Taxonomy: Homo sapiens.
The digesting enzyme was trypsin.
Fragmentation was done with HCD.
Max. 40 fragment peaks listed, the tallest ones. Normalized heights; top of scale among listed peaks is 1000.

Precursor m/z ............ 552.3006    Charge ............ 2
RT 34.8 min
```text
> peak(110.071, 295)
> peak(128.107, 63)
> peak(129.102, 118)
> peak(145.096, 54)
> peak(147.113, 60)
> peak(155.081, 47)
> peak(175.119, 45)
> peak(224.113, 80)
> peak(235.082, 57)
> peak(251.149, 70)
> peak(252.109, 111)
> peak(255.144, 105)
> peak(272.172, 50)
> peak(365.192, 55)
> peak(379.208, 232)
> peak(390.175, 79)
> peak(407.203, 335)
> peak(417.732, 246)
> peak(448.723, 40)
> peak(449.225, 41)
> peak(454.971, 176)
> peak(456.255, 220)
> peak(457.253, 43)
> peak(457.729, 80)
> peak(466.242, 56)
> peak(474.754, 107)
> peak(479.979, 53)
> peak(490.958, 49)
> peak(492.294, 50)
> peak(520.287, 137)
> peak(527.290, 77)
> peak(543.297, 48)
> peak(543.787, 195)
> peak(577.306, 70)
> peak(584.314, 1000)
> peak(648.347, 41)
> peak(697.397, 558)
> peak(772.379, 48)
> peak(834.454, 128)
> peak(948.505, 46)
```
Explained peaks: 175.119 is y1 +R; 272.172 is y2 +P; 456.255 is y4 +PS; 527.290 is y5 +A; 584.314 is y6 +G; 697.397 is y7 +L; 834.454 is y8 +H; 417.732 is y8++; 948.505 is y9 +N; 474.754 is y9++; 407.203 is b3 +[Acetyl]-INH; 520.287 is b4 +L; 577.306 is b5 +G; 648.347 is b6 +A; 255.144 is y2-NH3; 466.242 is y9-NH3++; 390.175 is b3-NH3; 128.107 is a1; 379.208 is a3; 492.294 is a4; 543.297 is precursor-H2O++; 543.787 is precursor-NH3++; 224.113 is int NH-CO; 251.149 is int HL; 252.109 is int NH; 365.192 is int NHL; 110.071 is Imm-H
Hits:
* [Acetyl]-INHLGAPSPR | 99%
Modified residues: acetylation on the N-terminus
Molecular formula: C48H78N16O14
Share of listed intensity explained: 84%
From protein: Protocadherin alpha-C2 (PCDHAC2, Q9Y5I4)
Residues: 79-88
Order taken from the database: P7-S8